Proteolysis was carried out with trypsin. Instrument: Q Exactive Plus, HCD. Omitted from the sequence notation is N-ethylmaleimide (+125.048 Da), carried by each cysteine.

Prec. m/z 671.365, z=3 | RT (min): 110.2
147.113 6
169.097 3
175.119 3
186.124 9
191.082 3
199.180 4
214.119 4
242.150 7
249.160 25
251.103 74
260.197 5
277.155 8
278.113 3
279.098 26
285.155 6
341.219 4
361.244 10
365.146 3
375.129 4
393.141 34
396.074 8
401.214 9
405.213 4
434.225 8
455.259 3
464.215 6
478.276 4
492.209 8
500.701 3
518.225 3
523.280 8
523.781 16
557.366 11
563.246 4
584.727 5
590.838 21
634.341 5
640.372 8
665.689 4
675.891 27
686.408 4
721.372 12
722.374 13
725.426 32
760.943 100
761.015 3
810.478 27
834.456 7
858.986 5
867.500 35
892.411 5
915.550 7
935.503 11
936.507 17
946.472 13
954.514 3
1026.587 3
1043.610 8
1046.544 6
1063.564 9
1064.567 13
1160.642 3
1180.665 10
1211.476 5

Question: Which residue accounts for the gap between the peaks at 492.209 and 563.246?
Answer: The two peaks differ by 71.037; this matches alanine (A), residue mass 71.037.

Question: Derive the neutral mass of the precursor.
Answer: Result 2011.073 Da; calc: (m/z − 1.00728) × 3.

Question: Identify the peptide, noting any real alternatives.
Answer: DYNVAVAVHQTKEPVTLK, 99%

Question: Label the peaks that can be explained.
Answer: y1 at 147.113; y2 at 260.197; y3 at 361.244; y5 at 557.366; y6 at 686.408; y8 at 915.550; y9 at 1043.610; y10 at 1180.665; y10++ at 590.838; y11++ at 640.372; y12++ at 675.891; y13++ at 725.426; y14++ at 760.943; y15++ at 810.478; y16++ at 867.500; b2 at 279.098; b3 at 393.141; b4 at 492.209; b5 at 563.246; y9-NH3 at 1026.587; y16-NH3++ at 858.986; b3-H2O at 375.129; a2 at 251.103; a3 at 365.146; a4 at 464.215; parent-NH3+++ at 665.689; internal NV-CO at 186.124; internal NV at 214.119; internal AVA at 242.150; internal YN at 278.113; internal NVA at 285.155; internal VAVA at 341.219
Further peaks fit a co-eluting peptide: YLQTLSSISAEK, 2+, precursor 670.36. Ions: b2 at 277.155; b3 at 405.213; y4 at 434.225; y6 at 634.341; y7 at 721.372; y8 at 834.456; y9 at 935.503; y10 at 1063.564; b10 at 1064.567